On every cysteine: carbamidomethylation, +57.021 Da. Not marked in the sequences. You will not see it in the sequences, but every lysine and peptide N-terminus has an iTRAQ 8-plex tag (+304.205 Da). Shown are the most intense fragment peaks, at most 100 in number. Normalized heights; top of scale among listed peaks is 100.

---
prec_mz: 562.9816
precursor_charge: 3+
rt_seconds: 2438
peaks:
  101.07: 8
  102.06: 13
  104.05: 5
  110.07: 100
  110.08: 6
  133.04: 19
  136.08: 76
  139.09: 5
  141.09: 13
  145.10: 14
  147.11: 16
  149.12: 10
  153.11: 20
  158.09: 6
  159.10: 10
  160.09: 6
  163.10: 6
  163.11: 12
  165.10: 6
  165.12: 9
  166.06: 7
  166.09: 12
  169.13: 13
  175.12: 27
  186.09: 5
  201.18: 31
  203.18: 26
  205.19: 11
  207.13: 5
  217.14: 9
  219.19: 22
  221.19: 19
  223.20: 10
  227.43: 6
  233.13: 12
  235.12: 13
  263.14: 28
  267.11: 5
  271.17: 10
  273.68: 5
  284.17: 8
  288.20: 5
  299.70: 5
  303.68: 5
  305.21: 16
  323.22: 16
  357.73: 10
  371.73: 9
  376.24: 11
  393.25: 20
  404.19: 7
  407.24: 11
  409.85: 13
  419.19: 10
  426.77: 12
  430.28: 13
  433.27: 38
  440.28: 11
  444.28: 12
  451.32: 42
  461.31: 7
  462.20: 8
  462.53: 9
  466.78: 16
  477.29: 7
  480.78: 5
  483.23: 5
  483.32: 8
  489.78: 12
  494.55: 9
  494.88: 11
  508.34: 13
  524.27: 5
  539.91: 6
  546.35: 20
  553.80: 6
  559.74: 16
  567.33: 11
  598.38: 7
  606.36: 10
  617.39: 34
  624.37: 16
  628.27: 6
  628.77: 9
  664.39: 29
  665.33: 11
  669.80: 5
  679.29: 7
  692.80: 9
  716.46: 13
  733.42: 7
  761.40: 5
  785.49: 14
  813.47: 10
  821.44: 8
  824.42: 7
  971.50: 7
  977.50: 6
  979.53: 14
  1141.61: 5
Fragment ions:
| m/z | ion |
|---|---|
| 101.07 | immonium Q |
| 110.07 | immonium H |
| 133.04 | immonium C(cam) |
| 158.09 | y1-NH3 |
| 175.12 | y1 |
| 207.13 | y4-NH3++ |
| 271.17 | y2-NH3 |
| 284.17 | y5++ |
| 288.20 | y2 |
| 430.28 | y4 |
| 433.27 | b1 |
| 546.35 | b2 |
| 567.33 | y5 |
| 617.39 | b3 |
| 664.39 | y6 |
| 716.46 | b4 |
| 824.42 | y7 |
| 971.50 | y8 |
| 1141.61 | y10 |
ID: QLAVFCPHAALR
Confidence: almost certain
Modifications: only the fixed ones; Calculated monoisotopic mass: 1685.9342 Da; Share of listed intensity explained: 28%; Observed mass: 1685.923 Da; Residues the ladder does not order: none

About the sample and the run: This sample is of Capra hircus origin. Sample details: strain: Anhui white goat; material: ovary; itraq mix: prepubertal and pubertal ovaries. Proteins were proteolysed with trypsin. Acquired on Q Exactive HF.